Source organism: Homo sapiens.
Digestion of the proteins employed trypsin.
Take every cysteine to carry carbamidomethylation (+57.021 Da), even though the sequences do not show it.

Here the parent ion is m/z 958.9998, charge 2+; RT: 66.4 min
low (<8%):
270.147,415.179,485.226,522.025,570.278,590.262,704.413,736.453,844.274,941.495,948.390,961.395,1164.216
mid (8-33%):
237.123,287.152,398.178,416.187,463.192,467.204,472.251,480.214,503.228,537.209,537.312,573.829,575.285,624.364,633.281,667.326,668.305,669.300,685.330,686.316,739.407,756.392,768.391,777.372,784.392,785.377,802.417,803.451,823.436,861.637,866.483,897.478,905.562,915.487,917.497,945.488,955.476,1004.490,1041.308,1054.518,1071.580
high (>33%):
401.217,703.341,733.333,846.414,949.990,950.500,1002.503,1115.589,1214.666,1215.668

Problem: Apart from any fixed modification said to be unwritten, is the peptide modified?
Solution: Modifications to report: none.

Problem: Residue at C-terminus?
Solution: Arginine, i.e. R.

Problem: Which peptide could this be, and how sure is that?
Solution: QWTSSLVLGVITCAPER (0.99)

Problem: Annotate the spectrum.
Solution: 287.152 = a2 | 398.178 = b3-18 | 401.217 = y3 | 416.187 = b3 | 472.251 = y4 | 503.228 = b4 | 590.262 = b5 | 685.330 = b6-18 | 686.316 = b6-17 | 703.341 = b6 | 733.333 = y6 | 784.392 = b7-18 | 785.377 = b7-17 | 802.417 = b7 | 846.414 = y7 | 897.478 = b8-18 | 915.487 = b8 | 945.488 = y8 | 949.990 = prec-18(2+) | 950.500 = prec-17(2+) | 955.476 = b9-17 | 1002.503 = y9 | 1071.580 = b10 | 1115.589 = y10 | 1214.666 = y11 | 1215.668 = y11 M+1

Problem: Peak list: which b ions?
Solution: b3, b4, b5, b6, b7, b8 and b10.

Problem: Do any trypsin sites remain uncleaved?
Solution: There are none.

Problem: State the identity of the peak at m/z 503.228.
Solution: m/z 503.228 represents b4, namely the first 4 residues (QWTS), charge 1+.

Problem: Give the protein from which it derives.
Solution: Neuralized-like protein 4 (NEURL4, Q96JN8), residues 1184 to 1200.